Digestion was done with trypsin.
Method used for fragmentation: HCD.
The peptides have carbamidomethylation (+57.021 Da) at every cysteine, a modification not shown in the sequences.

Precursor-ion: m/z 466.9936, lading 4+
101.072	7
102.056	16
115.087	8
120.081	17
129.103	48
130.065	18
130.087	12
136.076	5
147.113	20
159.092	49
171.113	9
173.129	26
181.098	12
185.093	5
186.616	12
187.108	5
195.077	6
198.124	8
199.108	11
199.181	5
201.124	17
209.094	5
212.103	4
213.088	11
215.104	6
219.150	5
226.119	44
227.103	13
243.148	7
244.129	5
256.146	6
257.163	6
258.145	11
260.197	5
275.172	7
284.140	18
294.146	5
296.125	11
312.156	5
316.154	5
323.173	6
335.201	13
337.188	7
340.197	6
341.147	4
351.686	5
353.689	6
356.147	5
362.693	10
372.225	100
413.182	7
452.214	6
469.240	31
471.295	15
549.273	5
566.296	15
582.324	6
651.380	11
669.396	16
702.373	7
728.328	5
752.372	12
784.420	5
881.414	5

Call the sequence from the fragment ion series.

A precursor at m/z 466.9936 with charge 4+ means a neutral mass of 1863.945 Da.

y ions, from the C-terminus, starting at water plus a proton (19.018):
y1 147.113: +128.095 = K
y2 275.172: +128.059 = Q
y3 372.225: +97.053 = P
y4 471.295: +99.070 = V
y6 669.396: +198.101 = a gap that may be P + T (this step gives no order)
y7 784.420: +115.024 = D
What remains between the final y ion and the whole peptide (MH+)? 1080.53 = a gap, not read here

b series, N-terminal end first, starting from the mass of a proton (1.007):
b2 243.148: +242.141 = a gap that may be E + L/I, or K + N (this step gives no order)
b3 340.197: +97.049 = P
b4 469.240: +129.043 = E
b5 566.296: +97.056 = P
b6 752.372: +186.076 = W
b7 881.414: +129.042 = E

b 881.414 plus y 784.420 differs from the neutral mass plus two protons by 200.13 = a gap that may be L/I + S, or T + V (this step gives no order)

So far the sequence reads (242.141 Da)PEPWE(200.13 Da)D(198.101 Da)VPQK, with masses in place of the unread parts.

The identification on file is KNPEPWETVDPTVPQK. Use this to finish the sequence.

KN accounts for the 242.141 gap (calc. 242.138).
TV accounts for the 200.13 gap (calc. 200.116).
PT accounts for the 198.101 gap (calc. 198.100).
The peptide's calculated mass is 1863.937 Da.

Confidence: 0.99
Labelled peaks: y1 147.11; y2 275.17; y3 372.23; y3++ 186.62; y4 471.30; y6 669.40; y6++ 335.20; y7 784.42; b2 243.15; b3 340.20; b4 469.24; b5 566.30; b6 752.37; b7 881.41; y1-H2O 129.10; y1-NH3 130.09; y2-H2O 257.16; y2-NH3 258.15; y6-H2O 651.38; b2-NH3 226.12; b3-NH3 323.17; b4-NH3 452.21; b5-NH3 549.27; int(PT-CO) 171.11; int(TV-CO) 173.13; int(PT-H2O) 181.10; int(DP-CO) 185.09; int(VD-CO) 187.11; int(PT) 199.11; int(TV) 201.12; int(PE-H2O) 209.09; int(NP) 212.10; int(DP) 213.09; int(VD) 215.10; int(PE) 227.10; int(PW-CO) 256.15; int(PW) 284.14; int(VDP) 312.16; int(NPE) 341.15; int(EPW) 413.18; int(PWETVD) 728.33; imm. Q 101.07; imm. E 102.06; imm. W 159.09